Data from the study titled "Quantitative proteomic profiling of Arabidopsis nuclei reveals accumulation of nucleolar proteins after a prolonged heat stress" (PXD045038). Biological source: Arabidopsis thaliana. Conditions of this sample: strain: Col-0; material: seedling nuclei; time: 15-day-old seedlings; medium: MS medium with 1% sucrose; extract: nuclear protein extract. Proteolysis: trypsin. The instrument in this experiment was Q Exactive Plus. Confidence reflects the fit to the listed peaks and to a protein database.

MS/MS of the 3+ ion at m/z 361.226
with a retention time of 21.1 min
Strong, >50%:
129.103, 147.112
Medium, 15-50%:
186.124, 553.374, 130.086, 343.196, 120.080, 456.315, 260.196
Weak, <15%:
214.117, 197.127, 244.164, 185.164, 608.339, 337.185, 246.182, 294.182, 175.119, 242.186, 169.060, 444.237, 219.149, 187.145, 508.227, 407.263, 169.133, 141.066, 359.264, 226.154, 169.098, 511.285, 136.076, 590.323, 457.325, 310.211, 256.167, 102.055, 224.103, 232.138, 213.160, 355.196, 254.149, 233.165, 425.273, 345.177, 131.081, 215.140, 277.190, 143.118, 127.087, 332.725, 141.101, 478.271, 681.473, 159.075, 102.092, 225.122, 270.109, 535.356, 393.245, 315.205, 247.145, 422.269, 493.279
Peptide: EGTLKPPVIK
Est. probability: 0.99
Alternatives: none in contention
Molecular formula: C50H88N12O14
Calculated monoisotopic mass: 1080.6543 Da
Backbone bonds with an ion: 6 of 9
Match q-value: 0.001
From protein: Probable plastid-lipid-associated protein 3, chloroplastic (PAP3, O82291)
Protein's organism: Arabidopsis thaliana
Measured neutral mass: 1080.656 Da
Ion assignments: y(1)-H2O 129.103 | y(1) 147.112 | y(5) 553.374 | y(1)-NH3 130.086 | y(4) 456.315 | y(2) 260.196 | b(6)-H2O 608.339 | int(PPV) 294.182 | y(2)-H2O 242.186 | b(2)-H2O 169.060 | int(PPVI) 407.263 | y(3) 359.264 | b(5)-H2O 511.285 | int(PVI) 310.211 | a(1) 102.055 | y(5)++ 277.190 | y(6)-NH3++ 332.725 | y(6) 681.473 | a(2) 159.075 | b(3)-H2O 270.109